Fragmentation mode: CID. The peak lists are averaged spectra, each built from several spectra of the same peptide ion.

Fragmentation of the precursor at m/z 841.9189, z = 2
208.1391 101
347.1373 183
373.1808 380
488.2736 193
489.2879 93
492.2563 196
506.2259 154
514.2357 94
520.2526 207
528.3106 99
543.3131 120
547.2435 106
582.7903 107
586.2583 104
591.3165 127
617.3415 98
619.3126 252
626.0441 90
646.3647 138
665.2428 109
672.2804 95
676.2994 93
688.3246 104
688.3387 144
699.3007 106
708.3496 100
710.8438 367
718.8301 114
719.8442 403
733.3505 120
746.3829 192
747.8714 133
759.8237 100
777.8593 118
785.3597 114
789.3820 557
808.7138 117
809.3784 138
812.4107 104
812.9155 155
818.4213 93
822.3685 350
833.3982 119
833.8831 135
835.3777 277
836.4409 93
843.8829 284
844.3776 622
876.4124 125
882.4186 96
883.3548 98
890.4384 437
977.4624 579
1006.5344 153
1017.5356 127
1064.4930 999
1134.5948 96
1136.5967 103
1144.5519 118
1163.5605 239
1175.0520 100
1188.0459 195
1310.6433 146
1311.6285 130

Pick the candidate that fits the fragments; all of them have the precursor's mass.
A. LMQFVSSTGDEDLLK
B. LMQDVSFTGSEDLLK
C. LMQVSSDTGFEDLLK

Which one? A, LMQFVSSTGDEDLLK.

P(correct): 99%
Peak labels:
y5+ 617.3415
y7+ +GD 789.3820
y8+ +T 890.4384
y9+ +S 977.4624
y10+ +S 1064.4930
y11+ +V 1163.5605
y12+ +F 1310.6433
y13++ +Q 719.8442
y14++ +M 785.3597
b3+ +LMQ 373.1808
b4+ +F 520.2526
b5+ +V 619.3126
y13-H2O++ 710.8438
b6-H2O+ 688.3387
b8-H2O+ 876.4124
a4+ 492.2563
a5+ 591.3165
p-NH3++ 833.3982
y12+ 13C 1311.6285